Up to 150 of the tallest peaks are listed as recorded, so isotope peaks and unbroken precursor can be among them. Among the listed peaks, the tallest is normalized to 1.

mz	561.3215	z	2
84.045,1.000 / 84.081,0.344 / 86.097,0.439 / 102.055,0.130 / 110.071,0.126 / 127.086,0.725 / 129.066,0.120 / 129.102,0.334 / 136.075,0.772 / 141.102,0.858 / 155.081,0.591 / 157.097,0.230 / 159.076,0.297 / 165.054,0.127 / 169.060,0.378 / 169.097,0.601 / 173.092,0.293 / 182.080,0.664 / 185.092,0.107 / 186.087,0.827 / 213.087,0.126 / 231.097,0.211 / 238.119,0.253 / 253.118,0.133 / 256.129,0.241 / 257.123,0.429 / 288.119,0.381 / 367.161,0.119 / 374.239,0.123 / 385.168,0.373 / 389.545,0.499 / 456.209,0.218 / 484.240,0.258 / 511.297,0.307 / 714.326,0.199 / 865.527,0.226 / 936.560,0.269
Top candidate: GQALQLHNLK, probable, 90%
Modifications: none
Formula: C49H84N16O14
Monoisotopic mass: 1120.6353 Da
Precursor error: -6.1 ppm
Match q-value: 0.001
Taxon: Bos taurus
Measured neutral mass: 1120.628 Da
Order taken from the database: G1-Q2, L4-L6, N8-K10
Marked peaks:
84.045 immonium Q-NH3
84.081 immonium K-NH3
86.097 immonium L/I
110.071 immonium H
129.102 y1-H2O
169.060 b2-NH3
186.087 b2
257.123 b3
374.239 y3
511.297 y4
865.527 y7
936.560 y8

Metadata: Derived from Bos taurus. Conditions of this sample: strain: TBL20 (BL20 infected with Theileria annulata Hissar); material: extracellular vesicles from culture supernatant; treatment: Theileria annulata infection; time: 12 hours conditioning; medium: RPMI with 20% EV-depleted fetal calf serum; extract: ultracentrifugation EV pellet, tryptic digest. The protease used was trypsin. The peptides were measured on Q Exactive.